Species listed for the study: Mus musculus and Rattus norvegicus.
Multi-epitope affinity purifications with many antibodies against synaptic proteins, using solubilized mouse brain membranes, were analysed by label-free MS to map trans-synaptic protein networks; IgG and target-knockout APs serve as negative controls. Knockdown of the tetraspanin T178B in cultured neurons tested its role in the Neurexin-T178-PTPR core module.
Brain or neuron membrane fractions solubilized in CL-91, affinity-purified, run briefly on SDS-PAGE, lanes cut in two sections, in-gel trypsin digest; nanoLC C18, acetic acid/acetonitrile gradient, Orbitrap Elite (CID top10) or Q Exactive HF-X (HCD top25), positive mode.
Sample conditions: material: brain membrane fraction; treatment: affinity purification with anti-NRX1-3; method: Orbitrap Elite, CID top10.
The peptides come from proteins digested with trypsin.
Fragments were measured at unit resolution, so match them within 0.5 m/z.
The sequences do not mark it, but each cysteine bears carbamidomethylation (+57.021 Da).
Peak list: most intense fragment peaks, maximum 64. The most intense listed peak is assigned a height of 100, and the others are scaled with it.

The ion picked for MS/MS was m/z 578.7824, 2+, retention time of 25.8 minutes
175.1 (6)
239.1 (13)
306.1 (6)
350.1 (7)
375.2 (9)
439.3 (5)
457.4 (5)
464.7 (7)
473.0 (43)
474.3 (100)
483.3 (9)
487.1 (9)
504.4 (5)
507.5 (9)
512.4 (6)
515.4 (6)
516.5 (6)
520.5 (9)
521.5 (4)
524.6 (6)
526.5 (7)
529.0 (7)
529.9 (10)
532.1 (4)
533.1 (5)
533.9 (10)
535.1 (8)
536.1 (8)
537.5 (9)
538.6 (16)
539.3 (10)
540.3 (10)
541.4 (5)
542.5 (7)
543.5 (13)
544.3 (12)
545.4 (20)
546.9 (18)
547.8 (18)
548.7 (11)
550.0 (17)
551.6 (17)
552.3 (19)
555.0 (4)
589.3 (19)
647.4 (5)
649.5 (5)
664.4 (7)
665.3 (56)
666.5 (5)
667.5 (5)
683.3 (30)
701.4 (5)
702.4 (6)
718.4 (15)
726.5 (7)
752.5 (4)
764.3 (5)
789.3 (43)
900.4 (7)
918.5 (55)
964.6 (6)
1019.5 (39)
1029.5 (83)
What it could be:
1. HTEAEDVSLR: 0.99
Elemental formula: C47H77N15O19; Theoretical neutral mass: 1155.5520 Da; Precursor error: -1.5 ppm; Bond coverage: 8 of 9; Observed mass: 1155.550 Da; Termini: one end was not made by the enzyme
Peak labels:
- y4, 474.3
- b6-H2O, 665.3
- y8, 918.5
- y7, 789.3
- y9, 1019.5
- b6, 683.3
- y5, 589.3
- y6, 718.4
- b2, 239.1
- y3, 375.2
- y8-H2O, 900.4
- b3-H2O, 350.1
- y1, 175.1
- b9-H2O, 964.6
- b7-H2O, 764.3
- b6-H2O iso1, 666.5
- y6-NH3, 701.4